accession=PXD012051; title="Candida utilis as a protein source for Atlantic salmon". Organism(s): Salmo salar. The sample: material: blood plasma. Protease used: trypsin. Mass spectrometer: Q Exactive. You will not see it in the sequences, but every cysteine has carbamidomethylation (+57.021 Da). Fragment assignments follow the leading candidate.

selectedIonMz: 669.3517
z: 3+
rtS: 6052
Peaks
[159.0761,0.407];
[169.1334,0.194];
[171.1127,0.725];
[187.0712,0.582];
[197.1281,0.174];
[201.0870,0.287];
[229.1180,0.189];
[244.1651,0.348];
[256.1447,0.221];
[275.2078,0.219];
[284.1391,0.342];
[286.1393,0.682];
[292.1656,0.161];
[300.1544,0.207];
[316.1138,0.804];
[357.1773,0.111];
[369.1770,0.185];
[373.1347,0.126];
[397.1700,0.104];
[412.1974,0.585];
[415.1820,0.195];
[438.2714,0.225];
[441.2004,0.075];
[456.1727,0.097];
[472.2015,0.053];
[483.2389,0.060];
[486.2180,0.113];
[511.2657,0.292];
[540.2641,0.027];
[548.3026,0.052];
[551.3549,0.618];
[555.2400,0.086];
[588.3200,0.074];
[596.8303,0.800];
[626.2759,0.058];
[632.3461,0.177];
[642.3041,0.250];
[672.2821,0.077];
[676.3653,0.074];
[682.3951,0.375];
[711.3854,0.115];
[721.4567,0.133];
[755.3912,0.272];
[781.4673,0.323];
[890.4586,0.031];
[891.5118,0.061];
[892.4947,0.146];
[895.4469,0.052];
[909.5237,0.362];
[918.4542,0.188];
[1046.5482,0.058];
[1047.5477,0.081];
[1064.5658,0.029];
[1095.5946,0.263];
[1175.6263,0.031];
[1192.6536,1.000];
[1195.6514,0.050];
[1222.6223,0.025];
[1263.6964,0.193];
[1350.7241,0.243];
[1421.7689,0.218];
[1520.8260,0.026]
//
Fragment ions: 159.0761: internal-AS, 171.1127: b2, 187.0712: internal-DA, 201.0870: internal-AE, 229.1180: internal-ID, 256.1447: internal-PW-CO, 275.2078: y2, 284.1391: internal-PW, 286.1393: b3, 292.1656: internal-YK, 300.1544: internal-IDA, 316.1138: internal-DAE, 357.1773: b4, 412.1974: internal-PWQ, 415.1820: internal-DAEV, 438.2714: y3, 486.2180: b5, 511.2657: internal-PWQV, 548.3026: y8++, 551.3549: y4, 588.3200: y9-NH3++, 596.8303: y9++, 632.3461: y10++, 642.3041: internal-PWQVM, 682.3951: y5, 711.3854: y12++, 755.3912: internal-PWQVML, 781.4673: y6, 892.4947: y7-NH3, 909.5237: y7, 1095.5946: y8, 1175.6263: y9-NH3, 1192.6536: y9, 1263.6964: y10, 1350.7241: y11, 1421.7689: y12, 1520.8260: y13
Peptide: GIDAEVASAPWQVMLYKK - confident
Modifications: none
Molecular formula: C92H144N22O26S
Intensity explained: 83%
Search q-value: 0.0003
Precursor neutral mass: 2005.033 Da
Stretches of unproven order: G1-I2